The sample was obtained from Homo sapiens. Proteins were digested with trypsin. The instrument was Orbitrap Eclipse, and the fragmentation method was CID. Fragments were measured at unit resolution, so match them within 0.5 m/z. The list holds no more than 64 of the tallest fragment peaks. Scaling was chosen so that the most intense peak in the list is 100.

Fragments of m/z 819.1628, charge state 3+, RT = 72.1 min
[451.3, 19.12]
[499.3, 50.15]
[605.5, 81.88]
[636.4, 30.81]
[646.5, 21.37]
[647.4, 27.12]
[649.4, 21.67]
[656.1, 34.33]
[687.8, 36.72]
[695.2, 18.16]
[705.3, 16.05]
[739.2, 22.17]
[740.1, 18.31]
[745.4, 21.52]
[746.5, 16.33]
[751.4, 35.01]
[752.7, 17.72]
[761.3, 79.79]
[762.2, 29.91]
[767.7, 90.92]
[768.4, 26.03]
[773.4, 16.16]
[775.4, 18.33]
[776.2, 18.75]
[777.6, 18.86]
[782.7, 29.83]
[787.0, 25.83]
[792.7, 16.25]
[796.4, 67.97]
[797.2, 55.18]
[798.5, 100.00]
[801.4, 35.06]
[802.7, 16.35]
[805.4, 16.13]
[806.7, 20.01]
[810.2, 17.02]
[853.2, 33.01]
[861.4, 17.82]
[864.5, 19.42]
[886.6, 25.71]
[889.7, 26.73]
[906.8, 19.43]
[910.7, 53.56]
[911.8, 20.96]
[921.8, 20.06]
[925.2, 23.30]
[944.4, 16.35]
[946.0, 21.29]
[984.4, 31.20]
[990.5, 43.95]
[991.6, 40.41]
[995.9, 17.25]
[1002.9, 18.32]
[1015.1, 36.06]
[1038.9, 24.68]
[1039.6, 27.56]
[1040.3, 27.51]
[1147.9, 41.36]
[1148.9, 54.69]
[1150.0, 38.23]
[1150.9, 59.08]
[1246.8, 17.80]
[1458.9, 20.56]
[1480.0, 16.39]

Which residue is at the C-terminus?
Lysine (K).

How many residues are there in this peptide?
A total of 14 residues.

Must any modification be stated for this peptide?
Yes, the following: a TMTpro tag on the N-terminus, a TMTpro tag on K1 and a TMTpro tag on K14.

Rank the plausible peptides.
(+304.21)-K(+304.21)LFPDTPLALDANK(+304.21) (0.99)

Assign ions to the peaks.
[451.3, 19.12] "y1+"
[499.3, 50.15] "b3++"
[605.5, 81.88] "b5++"
[636.4, 30.81] "y3+"
[646.5, 21.37] "unassigned"
[647.4, 27.12] "unassigned"
[649.4, 21.67] "unassigned"
[656.1, 34.33] "b6++"
[687.8, 36.72] "unassigned"
[695.2, 18.16] "unassigned"
[705.3, 16.05] "unassigned"
[739.2, 22.17] "unassigned"
[740.1, 18.31] "unassigned"
[745.4, 21.52] "unassigned"
[746.5, 16.33] "unassigned"
[751.4, 35.01] "y4+"
[752.7, 17.72] "unassigned"
[761.3, 79.79] "b8++"
[762.2, 29.91] "unassigned"
[767.7, 90.92] "unassigned"
[768.4, 26.03] "unassigned"
[773.4, 16.16] "unassigned"
[775.4, 18.33] "unassigned"
[776.2, 18.75] "unassigned"
[777.6, 18.86] "unassigned"
[782.7, 29.83] "unassigned"
[787.0, 25.83] "unassigned"
[792.7, 16.25] "unassigned"
[796.4, 67.97] "b9++"
[797.2, 55.18] "unassigned"
[798.5, 100.00] "unassigned"
[801.4, 35.06] "unassigned"
[802.7, 16.35] "unassigned"
[805.4, 16.13] "unassigned"
[806.7, 20.01] "unassigned"
[810.2, 17.02] "unassigned"
[853.2, 33.01] "b10++"
[861.4, 17.82] "unassigned"
[864.5, 19.42] "y5+"
[886.6, 25.71] "unassigned"
[889.7, 26.73] "unassigned"
[906.8, 19.43] "unassigned"
[910.7, 53.56] "b11++"
[911.8, 20.96] "unassigned"
[921.8, 20.06] "unassigned"
[925.2, 23.30] "unassigned"
[944.4, 16.35] "unassigned"
[946.0, 21.29] "b12++"
[984.4, 31.20] "unassigned"
[990.5, 43.95] "unassigned"
[991.6, 40.41] "unassigned"
[995.9, 17.25] "unassigned"
[1002.9, 18.32] "b13++"
[1015.1, 36.06] "unassigned"
[1038.9, 24.68] "unassigned"
[1039.6, 27.56] "unassigned"
[1040.3, 27.51] "unassigned"
[1147.9, 41.36] "unassigned"
[1148.9, 54.69] "unassigned"
[1150.0, 38.23] "unassigned"
[1150.9, 59.08] "unassigned"
[1246.8, 17.80] "y9+"
[1458.9, 20.56] "y11+"
[1480.0, 16.39] "unassigned"

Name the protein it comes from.
Interleukin enhancer-binding factor 3 (ILF3, Q12906), residues 587 to 600.